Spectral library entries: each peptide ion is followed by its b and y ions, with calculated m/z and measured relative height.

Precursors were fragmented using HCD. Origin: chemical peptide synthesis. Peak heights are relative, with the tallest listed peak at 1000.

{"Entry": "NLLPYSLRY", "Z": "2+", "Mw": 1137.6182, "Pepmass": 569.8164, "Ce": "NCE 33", "ms2": [[182.081, 18, "y1"], [228.134, 248, "b2"], [338.182, 6, "y2"], [341.218, 207, "b3"], [399.711, 115, "y6++"], [451.266, 9, "y3"], [456.253, 16, "y7++"], [538.298, 49, "y4"], [701.362, 59, "y5"], [798.414, 1000, "y6"], [911.499, 189, "y7"]]}

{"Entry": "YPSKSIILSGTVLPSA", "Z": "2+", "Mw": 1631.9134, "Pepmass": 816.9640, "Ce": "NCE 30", "ms2": [[177.087, 59, "y2"], [261.123, 15, "b2"], [274.140, 1000, "y3"], [348.155, 6, "b3"], [387.224, 127, "y4"], [451.771, 5, "b8++"], [476.250, 19, "b4"], [486.292, 6, "y5"], [495.287, 11, "b9++"], [523.798, 10, "b10++"], [563.282, 9, "b5"], [574.322, 48, "b11++"], [623.856, 19, "b12++"], [676.366, 36, "b6"], [680.398, 7, "b13++"], [731.393, 5, "y8"], [735.432, 4, "y15++"], [772.440, 7, "b15++"], [789.451, 79, "b7"], [844.477, 5, "y9"], [902.535, 78, "b8"], [989.567, 32, "b9"], [1046.588, 22, "b10"], [1147.636, 62, "b11"], [1246.704, 106, "b12"], [1359.788, 233, "b13"]]}

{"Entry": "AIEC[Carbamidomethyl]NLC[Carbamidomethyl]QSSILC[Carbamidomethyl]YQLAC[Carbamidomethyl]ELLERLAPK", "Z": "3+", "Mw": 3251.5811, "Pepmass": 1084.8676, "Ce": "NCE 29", "ms2": [[147.113, 125, "y1"], [185.128, 598, "b2"], [244.166, 1000, "y2"], [314.171, 298, "b3"], [315.203, 180, "y3"], [474.202, 163, "b4"], [584.388, 254, "y5"], [588.245, 237, "b5"], [614.840, 79, "y10++"], [650.358, 129, "y11++"], [701.329, 376, "b6"], [706.900, 66, "y12++"], [713.430, 184, "y6"], [826.515, 133, "y7"], [852.461, 190, "y14++"], [861.359, 89, "b7"], [932.476, 248, "y15++"], [939.599, 113, "y8"], [989.018, 443, "y16++"], [1045.560, 166, "y17++"], [1068.641, 77, "y9"], [1089.077, 383, "y18++"], [1132.593, 676, "y19++"], [1196.622, 350, "y20++"], [1228.672, 208, "y10"], [1276.637, 895, "y21++"], [1299.709, 275, "y11"], [1333.179, 238, "y22++"], [1390.201, 135, "y23++"], [1412.793, 197, "y12"], [1540.852, 83, "y13"], [1703.915, 119, "y14"], [1977.030, 68, "y16"]]}

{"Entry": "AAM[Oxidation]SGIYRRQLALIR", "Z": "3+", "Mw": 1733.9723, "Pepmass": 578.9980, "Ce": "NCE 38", "ms2": [[143.081, 322, "b2"], [175.119, 1000, "y1"], [288.203, 60, "y2"], [401.287, 55, "y3"], [435.288, 64, "y7++"], [472.324, 105, "y4"], [585.408, 82, "y5"], [594.870, 29, "y9++"], [651.412, 38, "y10++"], [679.923, 55, "y11++"], [713.467, 110, "y6"], [723.439, 107, "y12++"], [724.396, 99, "b13++"]]}

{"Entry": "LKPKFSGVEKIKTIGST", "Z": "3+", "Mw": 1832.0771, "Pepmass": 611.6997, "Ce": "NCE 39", "ms2": [[120.066, 1000, "y1"], [207.098, 369, "y2"], [242.186, 735, "b2"], [264.119, 85, "y3"], [377.203, 110, "y4"], [478.251, 94, "y5"], [493.787, 55, "b9++"], [538.322, 71, "y10++"], [557.835, 98, "b10++"], [566.832, 33, "y11++"], [606.346, 555, "y6"], [610.348, 119, "y12++"], [683.882, 150, "y13++"], [701.434, 103, "b6"], [719.430, 276, "y7"], [728.948, 30, "b13++"], [747.930, 178, "y14++"], [758.456, 36, "b7"], [796.456, 256, "y15++"], [847.525, 195, "y8"], [857.517, 119, "b16++"], [857.524, 119, "b8"], [976.567, 161, "y9"], [986.567, 215, "b9"], [1075.636, 65, "y10"], [1114.662, 100, "b10"], [1132.657, 84, "y11"], [1219.689, 129, "y12"], [1366.758, 149, "y13"]]}

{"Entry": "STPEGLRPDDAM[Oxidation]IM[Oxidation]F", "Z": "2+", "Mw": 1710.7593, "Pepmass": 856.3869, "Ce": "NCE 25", "ms2": [[166.086, 5, "y1"], [189.087, 78, "b2"], [313.122, 588, "y2"], [415.182, 21, "b4"], [426.206, 178, "y3"], [472.204, 8, "b5"], [570.270, 15, "b11++"], [573.241, 36, "y4"], [585.288, 14, "b6"], [620.789, 4, "y10++"], [643.788, 211, "b12++"], [644.278, 107, "y5"], [649.299, 5, "y11++"], [700.330, 154, "b13++"], [741.389, 213, "b7"], [759.305, 10, "y6"], [762.347, 1000, "y13++"], [773.847, 242, "b14++"], [812.871, 18, "y14++"], [953.469, 33, "b9"], [971.385, 117, "y8"], [1068.496, 58, "b10"], [1127.486, 54, "y9"], [1139.533, 56, "b11"], [1240.570, 10, "y10"], [1286.568, 179, "b12"], [1297.592, 38, "y11"], [1399.652, 251, "b13"], [1426.634, 11, "y12"], [1523.687, 50, "y13"]]}

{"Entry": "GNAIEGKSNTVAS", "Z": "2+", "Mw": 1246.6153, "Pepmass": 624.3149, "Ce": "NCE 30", "ms2": [[106.050, 100, "y1"], [172.072, 485, "b2"], [177.087, 391, "y2"], [243.109, 1000, "b3"], [276.155, 21, "y3"], [356.193, 201, "b4"], [377.203, 8, "y4"], [436.217, 9, "b9++"], [485.235, 87, "b5"], [486.741, 183, "b10++"], [491.246, 11, "y5"], [503.264, 15, "y10++"], [536.275, 28, "b11++"], [542.257, 12, "b6"], [571.794, 11, "b12++"], [578.278, 14, "y6"], [670.352, 59, "b7"], [706.373, 36, "y7"], [757.384, 28, "b8"], [763.394, 255, "y8"], [871.427, 55, "b9"], [892.437, 465, "y9"], [972.474, 380, "b10"], [1005.521, 144, "y10"], [1071.543, 106, "b11"], [1076.558, 37, "y11"]]}

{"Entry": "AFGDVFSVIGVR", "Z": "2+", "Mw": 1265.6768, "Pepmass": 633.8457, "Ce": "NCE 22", "ms2": [[175.119, 81, "y1"], [219.113, 373, "b2"], [274.187, 35, "y2"], [276.134, 81, "b3"], [331.209, 258, "y3"], [389.235, 6, "y7++"], [391.161, 270, "b4"], [438.769, 9, "y8++"], [444.293, 211, "y4"], [490.230, 426, "b5"], [524.793, 39, "y10++"], [543.361, 123, "y5"], [598.327, 111, "y11++"], [630.393, 460, "y6"], [637.298, 143, "b6"], [724.330, 34, "b7"], [777.462, 1000, "y7"], [823.398, 51, "b8"], [876.530, 220, "y8"], [936.483, 53, "b9"], [991.557, 87, "y9"], [993.504, 14, "b10"], [1048.579, 617, "y10"], [1092.572, 17, "b11"], [1195.647, 4, "y11"]]}

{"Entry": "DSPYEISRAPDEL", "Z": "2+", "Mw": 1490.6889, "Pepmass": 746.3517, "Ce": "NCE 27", "ms2": [[132.102, 19, "y1"], [203.066, 39, "b2"], [300.119, 42, "b3"], [376.171, 12, "y3"], [463.182, 46, "b4"], [473.224, 242, "y4"], [474.725, 5, "b8++"], [510.243, 3, "b9++"], [515.264, 60, "y9++"], [544.261, 120, "y5"], [558.770, 4, "b10++"], [592.225, 132, "b5"], [596.796, 10, "y10++"], [616.283, 2, "b11++"], [645.322, 1000, "y11++"], [680.804, 30, "b12++"], [688.838, 18, "y12++"], [700.362, 102, "y6"], [705.309, 50, "b6"], [787.394, 420, "y7"], [792.341, 12, "b7"], [900.479, 326, "y8"], [948.442, 115, "b8"], [1019.479, 178, "b9"], [1029.521, 299, "y9"], [1116.532, 3, "b10"], [1192.584, 140, "y10"], [1231.559, 36, "b11"], [1289.637, 67, "y11"], [1360.602, 16, "b12"]]}

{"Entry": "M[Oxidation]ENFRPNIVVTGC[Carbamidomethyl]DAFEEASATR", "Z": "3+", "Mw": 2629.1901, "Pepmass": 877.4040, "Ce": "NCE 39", "ms2": [[175.119, 1000, "y1"], [276.167, 143, "y2"], [277.085, 169, "b2"], [347.204, 164, "y3"], [434.236, 349, "y4"], [453.200, 532, "b7++"], [505.273, 652, "y5"], [509.742, 303, "b8++"], [559.277, 116, "b9++"], [634.315, 515, "y6"], [694.298, 277, "b5"], [763.358, 586, "y7"], [905.393, 570, "b7"], [910.427, 642, "y8"], [981.464, 681, "y9"], [1018.477, 303, "b8"], [1096.491, 404, "y10"], [1117.546, 271, "b9"], [1256.521, 125, "y11"], [1313.543, 308, "y12"], [1414.590, 242, "y13"], [1513.659, 182, "y14"]]}

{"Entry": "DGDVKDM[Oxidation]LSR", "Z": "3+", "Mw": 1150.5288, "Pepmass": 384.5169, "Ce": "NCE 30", "ms2": [[173.056, 368, "b2"], [175.119, 297, "y1"], [262.151, 586, "y2"], [288.083, 113, "b3"], [375.235, 355, "y3"], [383.200, 1000, "y6++"], [432.734, 541, "y7++"], [490.247, 134, "y8++"], [515.246, 20, "b5"], [518.758, 141, "y9++"], [522.270, 197, "y4"], [637.297, 709, "y5"], [765.392, 219, "y6"]]}

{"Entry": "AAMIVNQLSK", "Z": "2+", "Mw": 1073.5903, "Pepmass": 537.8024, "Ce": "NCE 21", "ms2": [[143.081, 138, "b2"], [147.113, 45, "y1"], [234.145, 153, "y2"], [274.122, 445, "b3"], [347.229, 38, "y3"], [387.206, 273, "b4"], [401.245, 21, "y7++"], [466.765, 711, "y8++"], [475.287, 31, "y4"], [486.274, 116, "b5"], [502.284, 72, "y9++"], [589.330, 403, "y5"], [600.317, 19, "b6"], [688.399, 1000, "y6"], [728.376, 22, "b7"], [801.483, 567, "y7"], [841.460, 70, "b8"], [928.492, 12, "b9"], [932.523, 252, "y8"], [1003.560, 16, "y9"]]}

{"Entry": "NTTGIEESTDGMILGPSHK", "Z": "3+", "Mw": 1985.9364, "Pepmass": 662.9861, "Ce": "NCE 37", "ms2": [[147.113, 157, "y1"], [216.098, 373, "b2"], [284.172, 224, "y2"], [371.204, 83, "y3"], [468.257, 351, "y4"], [525.278, 1000, "y5"], [638.362, 858, "y6"], [751.446, 251, "y7"], [882.487, 90, "y8"], [939.508, 265, "y9"], [1054.535, 197, "y10"], [1155.583, 111, "y11"], [1242.615, 197, "y12"], [1371.657, 83, "y13"], [1500.700, 50, "y14"]]}